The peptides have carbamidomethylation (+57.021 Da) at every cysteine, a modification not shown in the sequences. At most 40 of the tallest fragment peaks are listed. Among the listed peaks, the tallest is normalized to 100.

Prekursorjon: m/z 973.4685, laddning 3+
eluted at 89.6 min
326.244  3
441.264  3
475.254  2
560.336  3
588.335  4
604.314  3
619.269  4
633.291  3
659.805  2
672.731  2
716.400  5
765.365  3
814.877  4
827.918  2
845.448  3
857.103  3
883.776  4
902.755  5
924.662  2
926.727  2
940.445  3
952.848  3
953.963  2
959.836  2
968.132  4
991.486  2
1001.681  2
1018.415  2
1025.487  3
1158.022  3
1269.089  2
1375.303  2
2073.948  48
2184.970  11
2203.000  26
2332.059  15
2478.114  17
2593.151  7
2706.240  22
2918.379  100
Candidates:
1. VLLDFQEPFDVEGHSDVPCPYDVLK, probability 90%
Elemental formula: C133H196N30O42S
Calculated monoisotopic mass: 2917.3844 Da
Error: -0.3 ppm
Explained intensity: 75%
Precursor neutral mass: 2917.384 Da
Order not fixed by the main ion series: P8-V17, P18-C19, P20-K25
Fragment matches: 326.244 b3 | 441.264 b4 | 588.335 b5 | 716.400 b6 | 845.448 b7 | 940.445 y24+++ | 991.486 y8 | 2073.948 y18 | 2184.970 b19 | 2203.000 y19 | 2478.114 y21 | 2593.151 y22 | 2706.240 y23 | 2918.379 prec

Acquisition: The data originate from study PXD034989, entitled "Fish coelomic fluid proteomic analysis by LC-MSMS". Cleaved with trypsin. The mass spectrometer used for acquisition was timsTOF Pro.